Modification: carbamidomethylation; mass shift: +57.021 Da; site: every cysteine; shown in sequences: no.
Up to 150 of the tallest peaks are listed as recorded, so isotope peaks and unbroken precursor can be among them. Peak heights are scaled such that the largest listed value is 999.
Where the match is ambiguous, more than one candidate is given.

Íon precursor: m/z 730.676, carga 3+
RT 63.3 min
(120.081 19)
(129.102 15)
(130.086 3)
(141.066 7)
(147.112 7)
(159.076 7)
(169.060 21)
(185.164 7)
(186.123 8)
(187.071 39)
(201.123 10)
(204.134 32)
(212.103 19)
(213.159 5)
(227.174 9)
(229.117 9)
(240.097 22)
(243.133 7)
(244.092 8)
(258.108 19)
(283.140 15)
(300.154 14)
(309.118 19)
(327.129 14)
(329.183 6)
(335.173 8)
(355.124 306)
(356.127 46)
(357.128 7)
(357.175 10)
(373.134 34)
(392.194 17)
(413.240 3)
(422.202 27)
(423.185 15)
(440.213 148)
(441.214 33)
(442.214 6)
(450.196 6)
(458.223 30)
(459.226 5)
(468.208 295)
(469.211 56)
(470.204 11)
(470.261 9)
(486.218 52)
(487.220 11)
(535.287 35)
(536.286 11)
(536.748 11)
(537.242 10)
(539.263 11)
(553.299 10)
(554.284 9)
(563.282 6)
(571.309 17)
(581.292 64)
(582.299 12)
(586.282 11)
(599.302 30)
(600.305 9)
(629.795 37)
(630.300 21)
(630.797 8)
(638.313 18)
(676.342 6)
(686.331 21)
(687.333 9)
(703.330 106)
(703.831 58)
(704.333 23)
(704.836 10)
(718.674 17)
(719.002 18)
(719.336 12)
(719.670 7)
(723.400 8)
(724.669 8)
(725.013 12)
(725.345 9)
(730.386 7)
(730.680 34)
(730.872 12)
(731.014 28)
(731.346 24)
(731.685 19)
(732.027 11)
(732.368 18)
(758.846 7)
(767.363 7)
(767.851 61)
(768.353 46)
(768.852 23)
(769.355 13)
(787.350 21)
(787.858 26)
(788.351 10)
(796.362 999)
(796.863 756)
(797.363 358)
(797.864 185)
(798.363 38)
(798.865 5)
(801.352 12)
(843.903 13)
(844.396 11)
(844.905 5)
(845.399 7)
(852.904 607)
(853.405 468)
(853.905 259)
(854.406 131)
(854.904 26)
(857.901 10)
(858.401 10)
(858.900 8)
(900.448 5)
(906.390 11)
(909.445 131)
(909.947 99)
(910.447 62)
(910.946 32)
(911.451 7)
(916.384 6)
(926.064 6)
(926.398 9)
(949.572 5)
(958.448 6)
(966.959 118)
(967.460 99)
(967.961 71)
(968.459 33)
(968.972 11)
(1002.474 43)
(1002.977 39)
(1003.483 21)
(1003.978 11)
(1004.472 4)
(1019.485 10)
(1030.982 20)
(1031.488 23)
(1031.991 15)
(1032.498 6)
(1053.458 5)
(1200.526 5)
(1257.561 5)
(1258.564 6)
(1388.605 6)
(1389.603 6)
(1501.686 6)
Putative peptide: EGADLLGEFSVRDDFFGMGK (prob. 0.99)
Formula: C97H144N24O32S; Protein: C-Jun-amino-terminal kinase-interacting protein 3 (MAPK8IP3, Q9UPT6); Observed mass: 2189.006 Da; Residues the ladder does not order: none
Fragment matches: 120.081 (F immonium), 129.102 (y(1)-H2O), 130.086 (y(1)-NH3), 147.112 (y(1)), 159.076 (a(2)), 169.060 (b(2)-H2O), 186.123 (y(2)-H2O), 187.071 (b(2)), 201.123 (internal-DL-CO), 204.134 (y(2)), 227.174 (internal-LL), 229.117 (internal-DL), 240.097 (b(3)-H2O), 244.092 (internal-GAD), 258.108 (b(3)), 300.154 (internal-ADL), 335.173 (y(3)), 355.124 (b(4)-H2O), 356.127 (b(4)-H2O 13C), 357.128 (b(4)-H2O 13C2), 357.175 (internal-GADL), 373.134 (b(4)), 392.194 (y(4)), 413.240 (internal-ADLL), 458.223 (a(5)), 459.226 (a(5) 13C), 468.208 (b(5)-H2O), 469.211 (b(5)-H2O 13C), 486.218 (b(5)), 487.220 (b(5) 13C), 536.748 (y(9)^2), 539.263 (y(5)), 571.309 (a(6)), 581.292 (b(6)-H2O), 582.299 (b(6)-H2O 13C), 586.282 (y(10)^2), 599.302 (b(6)), 600.305 (b(6) 13C), 629.795 (y(11)^2), 630.300 (y(11)^2 13C), 630.797 (y(11)^2 13C2), 638.313 (b(7)-H2O), 686.331 (y(6)), 687.333 (y(6) 13C), 703.330 (y(12)^2), 703.831 (y(12)^2 13C), 704.333 (y(12)^2 13C2), 704.836 (y(12)^2 13C3), 724.669 (precursor-H2O^3), 730.680 (precursor^3), 731.014 (precursor^3 13C), 731.346 (precursor^3 13C2), 731.685 (precursor^3 13C3), 758.846 (y(13)-H2O^2), 767.851 (y(13)^2), 768.353 (y(13)^2 13C), 768.852 (y(13)^2 13C2), 769.355 (y(13)^2 13C3), 787.350 (y(14)-H2O^2), 787.858 (y(14)-H2O^2 13C), 796.362 (y(14)^2), 796.863 (y(14)^2 13C), 797.363 (y(14)^2 13C2), 797.864 (y(14)^2 13C3), 801.352 (y(7)), 843.903 (y(15)-H2O^2), 852.904 (y(15)^2), 853.405 (y(15)^2 13C), 853.905 (y(15)^2 13C2), 854.406 (y(15)^2 13C3), 900.448 (y(16)-H2O^2), 909.445 (y(16)^2), 909.947 (y(16)^2 13C), 910.447 (y(16)^2 13C2), 910.946 (y(16)^2 13C3), 916.384 (y(8)), 958.448 (y(17)-NH3^2), 966.959 (y(17)^2), 967.460 (y(17)^2 13C), 967.961 (y(17)^2 13C2), 968.459 (y(17)^2 13C3), 1002.474 (y(18)^2), 1002.977 (y(18)^2 13C), 1003.483 (y(18)^2 13C2), 1003.978 (y(18)^2 13C3), 1030.982 (y(19)^2), 1031.488 (y(19)^2 13C), 1031.991 (y(19)^2 13C2), 1032.498 (y(19)^2 13C3)

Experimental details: This sample is of Homo sapiens origin. These are HCD spectra.